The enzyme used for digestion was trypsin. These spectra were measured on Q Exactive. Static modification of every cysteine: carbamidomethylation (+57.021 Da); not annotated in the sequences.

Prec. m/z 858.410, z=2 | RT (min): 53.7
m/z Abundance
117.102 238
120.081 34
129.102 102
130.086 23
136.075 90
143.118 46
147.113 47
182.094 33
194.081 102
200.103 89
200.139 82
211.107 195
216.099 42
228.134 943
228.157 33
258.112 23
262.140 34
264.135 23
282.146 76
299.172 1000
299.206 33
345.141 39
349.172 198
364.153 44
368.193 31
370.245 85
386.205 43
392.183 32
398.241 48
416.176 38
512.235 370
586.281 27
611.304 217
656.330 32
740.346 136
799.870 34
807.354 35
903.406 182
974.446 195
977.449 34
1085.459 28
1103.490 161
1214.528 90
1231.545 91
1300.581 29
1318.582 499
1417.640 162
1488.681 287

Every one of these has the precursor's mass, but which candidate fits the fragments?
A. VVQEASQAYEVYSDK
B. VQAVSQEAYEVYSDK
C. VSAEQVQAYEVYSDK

B: VQAVSQEAYEVYSDK.

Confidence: near certain
Peaks accounted for: 299.172 = b3, 228.134 = b2, 1318.582 = y11, 512.235 = y4, 1488.681 = y13, 611.304 = y5, 349.172 = y3, 974.446 = y8, 211.107 = b2-NH3, 903.406 = y7, 1417.640 = y12, 1103.490 = y9, 740.346 = y6, 129.102 = y1-H2O, 1231.545 = y10, 136.075 = Imm-Y, 1214.528 = y10-NH3, 200.103 = int. QA, 370.245 = a4, 200.139 = a2, 282.146 = b3-NH3, 398.241 = b4, 147.113 = y1, 364.153 = int. EAY, 386.205 = int. QAVS, 216.099 = int. SQ, 345.141 = int. SQE, 416.176 = int. SQEA, 799.870 = y14-H2O 2+, 262.140 = y2, 392.183 = int. YEV, 1300.581 = y11-H2O, 130.086 = y1-NH3